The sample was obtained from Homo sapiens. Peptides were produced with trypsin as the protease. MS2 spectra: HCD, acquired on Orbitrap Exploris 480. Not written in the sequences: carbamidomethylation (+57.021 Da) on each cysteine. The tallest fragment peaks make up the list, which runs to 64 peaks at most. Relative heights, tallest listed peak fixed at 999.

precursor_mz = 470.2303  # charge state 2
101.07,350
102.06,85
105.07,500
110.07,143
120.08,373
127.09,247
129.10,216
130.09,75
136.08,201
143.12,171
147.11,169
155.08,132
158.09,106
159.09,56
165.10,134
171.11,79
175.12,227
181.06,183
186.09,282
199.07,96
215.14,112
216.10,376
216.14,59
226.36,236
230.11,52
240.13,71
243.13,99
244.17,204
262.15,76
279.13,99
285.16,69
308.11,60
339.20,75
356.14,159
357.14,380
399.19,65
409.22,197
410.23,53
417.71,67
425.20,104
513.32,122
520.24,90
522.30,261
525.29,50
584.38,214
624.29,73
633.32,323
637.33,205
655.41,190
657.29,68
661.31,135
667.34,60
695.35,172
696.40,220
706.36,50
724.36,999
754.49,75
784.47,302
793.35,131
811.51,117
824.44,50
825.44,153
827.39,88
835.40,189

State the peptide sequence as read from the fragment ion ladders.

The precursor is at m/z 470.2303, its charge is 2+, and its neutral mass is 938.446 Da.

y ladder from the C-terminus, baseline water + proton = 19.018:
y1 175.12: +156.10 = R
y2 262.15: +87.03 = S
y3 409.22: +147.07 = F
y4 522.30: +113.08 = L/I
y5 637.33: +115.03 = D
y6 724.36: +87.03 = S
MH+ exceeds the last y ion by 215.09, corresponding to a gap consistent with N + T, or Q + S

Partial sequence: [gap 215.09]SDLFSR. I and L are not distinguished.

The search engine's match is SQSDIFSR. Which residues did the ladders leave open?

215.09 Da is SQ, whose residues add up to 215.091.
Its calculated mass is 938.446 Da, and the precursor gives 938.446.

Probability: 0.99
Peaks accounted for: {"101.07": "imm(Q)", "120.08": "imm(F)", "158.09": "y1-NH3+", "175.12": "y1+", "199.07": "b2-NH3+", "216.10": "b2+", "262.15": "y2+", "409.22": "y3+", "417.71": "y7-H2O++", "522.30": "y4+", "637.33": "y5+", "706.36": "y6-H2O+", "724.36": "y6+", "835.40": "y7-NH3+"}